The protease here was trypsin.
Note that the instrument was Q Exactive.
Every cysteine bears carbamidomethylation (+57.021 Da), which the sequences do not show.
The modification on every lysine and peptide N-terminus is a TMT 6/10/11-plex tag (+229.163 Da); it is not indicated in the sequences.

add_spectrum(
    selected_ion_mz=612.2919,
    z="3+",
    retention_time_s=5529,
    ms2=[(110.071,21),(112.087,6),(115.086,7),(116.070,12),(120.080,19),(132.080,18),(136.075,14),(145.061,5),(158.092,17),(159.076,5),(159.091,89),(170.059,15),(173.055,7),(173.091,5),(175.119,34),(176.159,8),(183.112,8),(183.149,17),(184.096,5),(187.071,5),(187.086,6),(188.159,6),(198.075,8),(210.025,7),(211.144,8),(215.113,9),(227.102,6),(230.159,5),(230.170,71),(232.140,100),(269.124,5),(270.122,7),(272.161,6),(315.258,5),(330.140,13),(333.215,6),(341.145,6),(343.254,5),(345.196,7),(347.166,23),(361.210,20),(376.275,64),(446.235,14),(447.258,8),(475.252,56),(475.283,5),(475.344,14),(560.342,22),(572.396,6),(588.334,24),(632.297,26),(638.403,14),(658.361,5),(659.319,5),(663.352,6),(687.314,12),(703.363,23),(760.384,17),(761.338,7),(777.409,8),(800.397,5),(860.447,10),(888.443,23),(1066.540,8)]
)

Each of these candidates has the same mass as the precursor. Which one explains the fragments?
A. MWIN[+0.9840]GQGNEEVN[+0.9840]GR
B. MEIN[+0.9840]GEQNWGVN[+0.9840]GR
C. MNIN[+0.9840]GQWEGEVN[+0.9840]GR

C fits best. Count of matched b and y ions: 5 for A, 5 for B and 12 for C.

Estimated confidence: confident
Annotated peaks: 232.140: y2; 159.091: W immonium; 230.170: whole tag; 475.252: b2; 175.119: y1; 632.297: y6; 588.334: b3; 888.443: b6; 347.166: y3; 703.363: b4; 560.342: a3; 361.210: b1; 158.092: y1-NH3; 760.384: b5; 446.235: y4; 330.140: y3-NH3; 860.447: a6; 215.113: y2-NH3; 447.258: a2; 761.338: y7; 173.055: internal N[+0.9840]G; 112.087: R-NH3 immonium; 333.215: a1; 145.061: internal N[+0.9840]G-CO; 187.071: internal EG; 159.076: internal EG-CO